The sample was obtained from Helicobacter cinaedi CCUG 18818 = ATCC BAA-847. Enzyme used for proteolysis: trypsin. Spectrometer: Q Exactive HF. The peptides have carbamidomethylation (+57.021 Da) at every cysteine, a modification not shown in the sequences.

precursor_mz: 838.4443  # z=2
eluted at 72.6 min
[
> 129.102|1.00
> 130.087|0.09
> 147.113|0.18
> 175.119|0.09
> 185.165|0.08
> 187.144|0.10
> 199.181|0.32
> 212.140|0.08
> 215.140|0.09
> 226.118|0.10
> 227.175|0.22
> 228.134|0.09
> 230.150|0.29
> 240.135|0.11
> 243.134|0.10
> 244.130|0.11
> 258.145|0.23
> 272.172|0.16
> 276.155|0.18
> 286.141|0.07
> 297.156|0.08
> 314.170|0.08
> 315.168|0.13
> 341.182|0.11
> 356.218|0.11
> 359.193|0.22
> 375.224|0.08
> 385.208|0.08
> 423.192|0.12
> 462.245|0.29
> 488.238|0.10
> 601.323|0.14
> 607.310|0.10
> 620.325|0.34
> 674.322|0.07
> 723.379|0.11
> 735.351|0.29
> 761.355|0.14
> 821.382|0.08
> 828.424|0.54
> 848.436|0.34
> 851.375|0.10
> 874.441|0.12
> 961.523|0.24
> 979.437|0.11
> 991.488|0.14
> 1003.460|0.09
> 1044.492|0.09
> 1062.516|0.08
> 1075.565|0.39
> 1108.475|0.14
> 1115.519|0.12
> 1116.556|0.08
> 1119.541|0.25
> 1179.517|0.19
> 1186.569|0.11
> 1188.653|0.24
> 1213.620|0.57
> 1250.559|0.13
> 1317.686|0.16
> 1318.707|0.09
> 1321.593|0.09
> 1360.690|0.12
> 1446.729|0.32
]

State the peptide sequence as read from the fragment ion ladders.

Precursor m/z 838.4443 at 2+ works out to 1674.874 Da neutral mass.

y fragments, read from the C-terminus, starting with one water and one proton (19.018):
y1 147.113: +128.095 = K
y2 276.155: +129.042 = E
y3 375.224: +99.069 = V
y ion 620.325: +245.101 = a gap (could be M + N, in either order)
y ion 735.351: +115.026 = D
y ion 848.436: +113.085 = L/I
y ion 961.523: +113.087 = L/I
y ion 1075.565: +114.042 = N
y ion 1188.653: +113.088 = L/I
y ion 1317.686: +129.033 = E
y ion 1446.729: +129.043 = E
Taking the last y ion from MH+ leaves 229.15 = a gap (could be K + T, in either order)

The b ions, taken from the N-terminus, build up from a proton (1.007):
b2 230.150: +229.143 = a gap (could be K + T, in either order)
b3 359.193: +129.043 = E
b4 488.238: +129.045 = E
b5 601.323: +113.085 = L/I

These steps get as far as [229.143 Da]EELNLLD[245.101 Da]VEK, leaving the gaps open. Any L could be I.

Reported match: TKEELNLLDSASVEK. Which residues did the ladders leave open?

Gap 229.143 -> TK (229.143)
Gap 245.101 -> SAS (245.101)
Peptide mass: 1674.868 Da (calculated).

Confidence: 99%
Fragment assignments: 129.102 [y_1-H2O]; 1075.565 [y_10]; 848.436 [y_8]; 620.325 [y_6]; 1446.729 [y_13]; 735.351 [y_7]; 230.150 [b_2]; 961.523 [y_9]; 1188.653 [y_11]; 258.145 [y_2-H2O]; 359.193 [b_3]; 147.113 [y_1]; 276.155 [y_2]; 1317.686 [y_12]; 601.323 [b_5]; 341.182 [b_3-H2O]; 488.238 [b_4]; 130.087 [y_1-NH3]; 212.140 [b_2-H2O]; 375.224 [y_3]
Probably mixed in: LLEAAAEQDEALM(ox)EK, charge 2, m/z 838.91; its peaks: 227.175 [b_2]; 356.218 [b_3]; 423.192 [y_3]; 607.310 [y_5]; 979.437 [y_8]; 1179.517 [y_10]; 1250.559 [y_11]; 1321.593 [y_12]